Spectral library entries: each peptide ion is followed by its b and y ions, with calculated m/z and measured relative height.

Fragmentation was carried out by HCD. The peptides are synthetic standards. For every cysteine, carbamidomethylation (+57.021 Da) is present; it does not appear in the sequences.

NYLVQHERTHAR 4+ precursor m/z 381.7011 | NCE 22
278.114	40	b2
302.827	40	y7+++
320.686	20	y5++
345.513	80	y8+++
378.536	999	y9+++
385.207	60	y6++
391.198	10	b3
416.230	799	y10+++
453.736	220	y7++
470.585	240	y11+++
517.766	300	y8++
567.300	260	y9++
623.842	30	y10++

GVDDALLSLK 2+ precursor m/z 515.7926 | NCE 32
147.113	90	y1
157.097	390	b2
260.197	70	y2
272.124	90	b3
347.229	270	y3
387.151	10	b4
458.188	10	b5
460.313	190	y4
571.272	10	b6
573.397	170	y5
644.434	190	y6
759.461	210	y7
874.488	999	y8

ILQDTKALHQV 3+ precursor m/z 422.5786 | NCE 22
227.175	170	b2
246.145	50	y2
355.234	20	b3
383.204	40	y3
398.737	290	y7++
456.251	40	y8++
470.261	60	b4
496.288	20	y4
510.795	20	b9++
520.280	779	y9++
567.325	60	y5
576.822	999	y10++
796.468	10	y7
911.495	30	y8